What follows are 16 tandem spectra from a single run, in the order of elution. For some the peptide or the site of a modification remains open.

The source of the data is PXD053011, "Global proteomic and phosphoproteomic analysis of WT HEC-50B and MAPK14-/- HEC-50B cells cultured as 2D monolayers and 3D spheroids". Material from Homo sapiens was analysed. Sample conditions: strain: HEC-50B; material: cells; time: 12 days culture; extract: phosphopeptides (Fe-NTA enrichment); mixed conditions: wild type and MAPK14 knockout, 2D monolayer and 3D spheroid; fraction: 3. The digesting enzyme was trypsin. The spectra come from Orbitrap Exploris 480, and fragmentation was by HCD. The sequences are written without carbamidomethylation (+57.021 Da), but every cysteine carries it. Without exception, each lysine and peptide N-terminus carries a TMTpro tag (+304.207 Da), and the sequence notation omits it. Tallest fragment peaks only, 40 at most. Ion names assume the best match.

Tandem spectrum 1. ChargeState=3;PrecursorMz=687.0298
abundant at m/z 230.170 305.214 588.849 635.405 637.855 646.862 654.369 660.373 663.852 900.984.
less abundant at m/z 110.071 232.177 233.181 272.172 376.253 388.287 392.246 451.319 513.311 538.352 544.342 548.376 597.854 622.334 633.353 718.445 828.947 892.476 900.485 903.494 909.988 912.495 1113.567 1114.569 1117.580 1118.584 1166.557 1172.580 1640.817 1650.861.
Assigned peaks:
y3: 635.405
b7-H3PO4++: 663.852
cleaved tag: 305.214
precursor-H3PO4+++: 654.369
y1: 451.319
b6++: 622.334
b1: 392.246
y4-H3PO4: 718.445
y2: 538.352
Peptide: SSCGKDT(+79.97)PSK
Confidence in the match: 99%

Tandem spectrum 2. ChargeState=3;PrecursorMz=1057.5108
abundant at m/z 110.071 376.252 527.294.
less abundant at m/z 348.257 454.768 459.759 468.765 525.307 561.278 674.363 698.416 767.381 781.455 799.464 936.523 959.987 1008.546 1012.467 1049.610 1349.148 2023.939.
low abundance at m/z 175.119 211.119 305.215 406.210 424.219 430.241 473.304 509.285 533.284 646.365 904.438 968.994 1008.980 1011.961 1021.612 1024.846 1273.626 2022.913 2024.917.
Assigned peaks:
y5: 527.294
imm(H): 110.071
b1: 376.252
b5: 799.464
b6++: 468.765
b6: 936.523
internal PPQTH: 561.278
internal PPQTHL: 674.363
b6-H2O++: 459.759
b7++: 525.307
b4: 698.416
b5-H2O: 781.455
y9-H3PO4: 767.381
b7: 1049.610
y24-H3PO4++ isotope: 1012.467
a1: 348.257
internal PPQT: 424.219
y10-H3PO4: 904.438
y1: 175.119
cleaved tag: 305.215
b2: 473.304
y4: 430.241
a7: 1021.612
y5-H2O: 509.285
y24-H3PO4: 2022.913
y24-H3PO4++: 1011.961
Peptide: APPQTHLPSGASSGTGSASATHGGGS(+79.97)PPGTR selected as M+1
Confidence in the match: 90%

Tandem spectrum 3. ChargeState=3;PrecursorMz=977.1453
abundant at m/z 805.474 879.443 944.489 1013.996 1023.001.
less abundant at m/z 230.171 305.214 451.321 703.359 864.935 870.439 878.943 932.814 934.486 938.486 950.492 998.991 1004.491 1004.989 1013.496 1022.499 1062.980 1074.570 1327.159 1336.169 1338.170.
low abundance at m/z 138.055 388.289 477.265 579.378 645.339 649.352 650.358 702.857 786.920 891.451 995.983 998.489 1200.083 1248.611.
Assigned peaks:
b16-H3PO4++ isotope: 1013.996
y4: 805.474
b13-H3PO4++ isotope: 879.443
b13-H3PO4++: 878.943
b16-H3PO4++: 1013.496
y1: 451.321
y7: 1074.570
cleaved tag: 305.214
b9++ isotope: 703.359
b9++: 702.857
b8: 1248.611
b2: 477.265
y2: 579.378
b5: 891.451
Peptide: GDREEEVERPVSS(+79.97)PGDPEQK selected as M+1
Confidence in the match: 85%

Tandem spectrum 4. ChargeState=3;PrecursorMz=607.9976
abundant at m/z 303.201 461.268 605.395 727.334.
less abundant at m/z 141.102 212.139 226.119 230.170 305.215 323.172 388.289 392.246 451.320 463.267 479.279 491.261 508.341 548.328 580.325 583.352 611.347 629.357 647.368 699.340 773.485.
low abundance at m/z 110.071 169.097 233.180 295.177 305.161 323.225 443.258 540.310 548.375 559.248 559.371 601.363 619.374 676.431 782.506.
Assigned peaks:
y3: 605.395
b4: 727.334
y3++: 303.201
b2-H3PO4: 461.268
internal PPQ: 323.172
y5: 773.485
y2: 508.341
a4: 699.340
b4-H3PO4: 629.357
y1: 451.320
cleaved tag: 305.215
internal PQ: 226.119
y8++: 548.328
internal PAPPQ: 491.261
internal PA-CO: 141.102
b1: 392.246
y4: 676.431
b2: 559.248
internal PA: 169.097
Peptide: SS(+79.97)PAPPQPAPGK
Confidence in the match: 99%

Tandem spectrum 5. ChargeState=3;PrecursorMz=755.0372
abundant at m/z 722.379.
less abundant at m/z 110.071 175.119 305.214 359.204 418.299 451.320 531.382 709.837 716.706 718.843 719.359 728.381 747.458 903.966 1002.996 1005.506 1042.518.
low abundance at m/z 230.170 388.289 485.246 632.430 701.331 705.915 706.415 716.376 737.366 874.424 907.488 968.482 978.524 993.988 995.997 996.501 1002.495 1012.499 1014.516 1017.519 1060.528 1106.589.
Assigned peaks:
precursor-H3PO4+++: 722.379
y13-H3PO4++: 709.837
y3: 359.204
y1: 175.119
y7-H3PO4: 719.359
b4: 747.458
b1: 418.299
b14-H3PO4++: 903.966
imm(H): 110.071
b2: 531.382
cleaved tag: 305.214
y16-H3PO4++: 874.424
b6: 978.524
b7: 1106.589
y5-H3PO4: 485.246
b5: 907.488
b3: 632.430
Peptide: LLTDCAQPSRPHGS(+79.97)PSR
Confidence in the match: 95%

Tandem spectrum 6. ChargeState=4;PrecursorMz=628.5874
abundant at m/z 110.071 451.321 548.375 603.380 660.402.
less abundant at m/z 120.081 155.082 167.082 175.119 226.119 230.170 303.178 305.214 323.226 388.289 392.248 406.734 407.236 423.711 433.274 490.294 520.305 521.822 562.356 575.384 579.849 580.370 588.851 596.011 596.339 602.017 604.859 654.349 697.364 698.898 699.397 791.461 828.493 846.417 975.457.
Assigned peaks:
b4: 660.402
y1: 451.321
y2: 548.375
b3: 603.380
b2: 490.294
cleaved tag: 305.214
b1: 433.274
y9-H3PO4++: 604.859
internal GP: 155.082
b6: 828.493
internal GPA: 226.119
a3: 575.384
y11-H3PO4++ isotope: 699.397
y10++: 697.364
y7++: 521.822
y11-H3PO4++: 698.898
Peptide: QGLGPASTTSPS(+79.97)PGPRSPK selected as M+1
Confidence in the match: 80%
Next best: QGLGPASTTS(+79.97)PSPGPRSPK selected as M+1 (confidence 10%); QGLGPASTTSPSPGPRS(+79.97)PK selected as M+1 (confidence 5%)
The site of the modification is ambiguous.

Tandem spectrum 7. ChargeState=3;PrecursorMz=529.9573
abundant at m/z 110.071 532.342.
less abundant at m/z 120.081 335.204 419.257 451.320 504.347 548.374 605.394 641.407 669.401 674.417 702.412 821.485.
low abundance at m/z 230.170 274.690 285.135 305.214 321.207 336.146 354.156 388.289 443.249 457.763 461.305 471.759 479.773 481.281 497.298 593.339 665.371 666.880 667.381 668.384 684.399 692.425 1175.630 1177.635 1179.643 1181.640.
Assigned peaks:
imm(H): 110.071
b3: 532.342
a3: 504.347
b2: 419.257
imm(F): 120.081
y1: 451.320
b4++: 335.204
y4-H3PO4: 674.417
y2: 548.374
y3: 605.394
b4: 669.401
y5-H3PO4: 821.485
a4: 641.407
b6-H3PO4++: 443.249
precursor-H3PO4+++: 497.298
y2++: 274.690
cleaved tag: 305.214
b7-H3PO4++: 471.759
y6-H3PO4++: 479.773
internal HF: 285.135
Peptide: GGLHFS(+79.97)GPK
Confidence in the match: 99%

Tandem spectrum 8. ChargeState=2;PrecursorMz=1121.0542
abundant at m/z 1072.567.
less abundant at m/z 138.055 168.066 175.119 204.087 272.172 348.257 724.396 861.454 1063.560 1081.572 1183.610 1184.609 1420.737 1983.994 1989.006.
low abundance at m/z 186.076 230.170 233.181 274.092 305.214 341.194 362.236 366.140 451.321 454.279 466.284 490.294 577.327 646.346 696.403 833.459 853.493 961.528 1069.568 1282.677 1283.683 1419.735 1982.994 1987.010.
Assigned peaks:
y2: 272.172
b5: 861.454
y11-H3PO4 isotope: 1184.609
y1: 175.119
y11-H3PO4: 1183.610
b4: 724.396
cleaved tag: 305.214
b3: 577.327
b2: 490.294
a5: 833.459
b1: 362.236
y4-H3PO4: 454.279
a4: 696.403
y12-H3PO4: 1282.677
y3-H3PO4: 341.194
y10-H3PO4: 1069.568
y13-H3PO4: 1419.735
y8-H3PO4: 853.493
Peptide: GQSFHVNSEVNSVLS(+79.97)PR
Confidence in the match: 99%

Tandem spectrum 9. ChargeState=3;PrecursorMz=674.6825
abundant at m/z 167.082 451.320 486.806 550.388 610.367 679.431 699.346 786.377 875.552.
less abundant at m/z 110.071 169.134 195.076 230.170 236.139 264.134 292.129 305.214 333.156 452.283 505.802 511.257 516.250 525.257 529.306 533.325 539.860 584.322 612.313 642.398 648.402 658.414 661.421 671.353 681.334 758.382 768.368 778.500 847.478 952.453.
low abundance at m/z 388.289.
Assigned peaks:
b4: 786.377
y1: 451.320
y5: 875.552
y3: 679.431
y2: 550.388
b3: 699.346
y6++: 486.806
b4-H2O: 768.368
a4: 758.382
b2: 612.313
b1: 452.283
y4: 778.500
b6-H3PO4: 952.453
cleaved tag: 305.214
y3-H2O: 661.421
a2: 584.322
a3: 671.353
b3-H2O: 681.334
Peptide: FCSSPS(+79.97)PPVEVK
Confidence in the match: 98%

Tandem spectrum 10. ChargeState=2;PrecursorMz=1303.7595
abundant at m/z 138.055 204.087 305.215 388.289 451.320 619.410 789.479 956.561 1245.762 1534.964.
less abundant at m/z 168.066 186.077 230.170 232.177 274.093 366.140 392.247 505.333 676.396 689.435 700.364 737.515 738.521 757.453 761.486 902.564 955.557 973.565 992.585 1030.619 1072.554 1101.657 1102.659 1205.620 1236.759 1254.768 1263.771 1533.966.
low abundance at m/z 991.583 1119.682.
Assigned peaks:
y3: 619.410
y1: 451.320
cleaved tag: 305.215
b9 isotope: 1534.964
b5: 789.479
b4: 676.396
b6: 902.564
b7: 1030.619
b1: 392.247
b8 isotope: 1102.659
b2: 505.333
y7-H3PO4: 973.565
b9: 1533.966
b8: 1101.657
a5: 761.486
Peptide: SLGNILQAKPTSS(+79.97)PAK selected as M+2
Confidence in the match: 80%
Next best: SLGNILQAKPTS(+79.97)SPAK selected as M+2 (confidence 10%); SLGNILQAKPT(+79.97)SSPAK selected as M+2 (confidence 5%)
The site of the modification is ambiguous.

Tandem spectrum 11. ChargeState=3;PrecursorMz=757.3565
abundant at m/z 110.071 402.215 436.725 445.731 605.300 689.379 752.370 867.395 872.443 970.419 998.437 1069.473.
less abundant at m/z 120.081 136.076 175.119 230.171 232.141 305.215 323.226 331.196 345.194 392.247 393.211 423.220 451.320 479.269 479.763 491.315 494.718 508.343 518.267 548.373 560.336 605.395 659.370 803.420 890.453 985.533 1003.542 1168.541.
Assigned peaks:
y10: 1069.473
y7: 752.370
y8: 867.395
b6-H2O: 970.419
y6: 605.300
y9: 998.437
b4-H3PO4: 689.379
b6-H3PO4: 890.453
y11: 1168.541
y5: 518.267
b1: 392.247
y1: 175.119
cleaved tag: 305.215
b5-H3PO4: 803.420
imm(F): 120.081
b3-H3PO4: 560.336
b2: 491.315
b7-H3PO4: 1003.542
y2: 232.141
Peptide: SVS(+79.97)ENSLVAMDFSGQTGR selected as M+1
Confidence in the match: 99%

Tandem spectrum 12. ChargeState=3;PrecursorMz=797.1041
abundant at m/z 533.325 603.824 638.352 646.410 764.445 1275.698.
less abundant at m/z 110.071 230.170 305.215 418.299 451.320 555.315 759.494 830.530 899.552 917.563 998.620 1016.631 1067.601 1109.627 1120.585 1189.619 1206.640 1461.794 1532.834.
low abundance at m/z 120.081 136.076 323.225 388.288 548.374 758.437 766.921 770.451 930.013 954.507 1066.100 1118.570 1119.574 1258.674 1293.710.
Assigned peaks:
y10-H3PO4: 1275.698
precursor-H3PO4+++: 764.445
b3: 646.410
y10-H3PO4++: 638.352
b2: 533.325
b4: 759.494
b6: 917.563
y8++: 555.315
b7-H2O: 998.620
b6-H2O: 899.552
b5: 830.530
b1: 418.299
y1: 451.320
cleaved tag: 305.215
y8: 1109.627
b7: 1016.631
y12-H3PO4: 1461.794
y13-H3PO4: 1532.834
y13-H3PO4++: 766.921
Peptide: LDLLASVPS(+79.97)PSSSGSRK
Confidence in the match: 99%

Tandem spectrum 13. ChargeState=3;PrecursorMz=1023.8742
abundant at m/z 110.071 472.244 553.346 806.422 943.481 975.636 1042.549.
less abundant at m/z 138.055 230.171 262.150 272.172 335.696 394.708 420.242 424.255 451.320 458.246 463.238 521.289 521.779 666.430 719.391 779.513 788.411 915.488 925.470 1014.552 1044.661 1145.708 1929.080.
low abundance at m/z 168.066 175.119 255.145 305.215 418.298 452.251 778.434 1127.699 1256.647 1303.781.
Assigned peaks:
imm(H): 110.071
b6: 943.481
b5: 806.422
y5: 553.346
y9: 975.636
b6++: 472.244
b7: 1042.549
y6: 666.430
y15++: 788.411
b2: 521.289
b6-H2O++: 463.238
b1: 420.242
a6: 915.488
y7: 779.513
b4: 719.391
a7: 1014.552
y2: 272.172
b7++: 521.779
b6-H2O: 925.470
y11-H3PO4: 1145.708
y10-H3PO4: 1044.661
y20-H3PO4: 1929.080
y13-H3PO4: 1303.781
y2-NH3: 255.145
cleaved tag: 305.215
y1: 175.119
internal PSGPL: 452.251
Peptide: DTPTSHVPSGPLSSSATS(+79.97)PVLLPALPR selected as M+1
Confidence in the match: 90%
Next best: DTPTSHVPS(+79.97)GPLSSSATSPVLLPALPR selected as M+1 (confidence 5%)
The site of the modification is ambiguous.

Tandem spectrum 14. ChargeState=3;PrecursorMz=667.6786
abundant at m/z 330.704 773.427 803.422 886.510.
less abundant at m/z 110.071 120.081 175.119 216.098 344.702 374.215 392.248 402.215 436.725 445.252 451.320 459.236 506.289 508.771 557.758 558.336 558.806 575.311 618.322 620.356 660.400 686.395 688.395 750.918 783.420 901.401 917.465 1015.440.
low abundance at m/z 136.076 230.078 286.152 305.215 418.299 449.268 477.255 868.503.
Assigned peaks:
y7: 773.427
y8: 886.510
b6-H3PO4: 803.422
y6: 686.395
y4: 445.252
b4-H3PO4: 575.311
b7-H3PO4: 917.465
b5-H3PO4: 688.395
y5: 558.336
y3: 374.215
y1: 175.119
b7: 1015.440
b3: 506.289
b1: 392.248
b6: 901.401
internal SQ: 216.098
cleaved tag: 305.215
internal DN: 230.078
b2: 449.268
y2-NH3: 286.152
y8-H2O: 868.503
Peptide: SGGS(+79.97)IDNVLSQIAAQR selected as M+1
Confidence in the match: 99%

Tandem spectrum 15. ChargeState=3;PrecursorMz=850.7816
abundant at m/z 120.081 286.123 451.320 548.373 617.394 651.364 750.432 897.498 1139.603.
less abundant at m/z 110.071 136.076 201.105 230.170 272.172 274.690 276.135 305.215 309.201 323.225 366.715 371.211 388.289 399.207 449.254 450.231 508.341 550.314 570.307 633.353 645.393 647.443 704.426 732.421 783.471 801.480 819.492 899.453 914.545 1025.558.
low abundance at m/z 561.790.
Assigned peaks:
y2: 548.373
b5: 750.432
b4: 651.364
y3-H3PO4: 617.394
y1: 451.320
b8: 1139.603
imm(F): 120.081
internal PMG: 286.123
b6: 897.498
b7: 1025.558
y5: 899.453
y5-H3PO4: 801.480
b5-H2O: 732.421
cleaved tag: 305.215
b4-H2O: 633.353
internal PMGI: 399.207
b3: 550.314
y5++: 450.231
internal FQ: 276.135
y3-H3PO4++: 309.201
y2++: 274.690
y4-H3PO4: 704.426
Peptide: SSATVFQNPMGIIPSS(+79.97)PK selected as M+1
Confidence in the match: 99%

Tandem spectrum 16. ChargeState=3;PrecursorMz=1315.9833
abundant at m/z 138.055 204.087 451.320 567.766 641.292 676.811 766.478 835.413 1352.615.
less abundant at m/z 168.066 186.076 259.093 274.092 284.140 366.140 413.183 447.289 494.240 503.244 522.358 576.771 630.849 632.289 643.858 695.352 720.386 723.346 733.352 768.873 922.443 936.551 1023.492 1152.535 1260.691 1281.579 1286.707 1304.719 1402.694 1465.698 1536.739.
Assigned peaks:
y4: 766.478
b11: 1352.615
y1: 451.320
b6: 835.413
b8: 1023.492
b7: 922.443
b5: 720.386
b10: 1281.579
y10-H3PO4: 1304.719
b9: 1152.535
b12: 1465.698
y2: 522.358
b13: 1536.739
y10: 1402.694
b2: 447.289
internal PWE: 413.183
y6-H3PO4: 936.551
Peptide: AASGEDSTEEALAAAAAPWEGGPVPGVDTS(+79.97)PFAK selected as M+1
Confidence in the match: 80%
Next best: AASGEDSTEEALAAAAAPWEGGPVPGVDT(+79.97)SPFAK selected as M+1 (confidence 5%)
The site of the modification is ambiguous.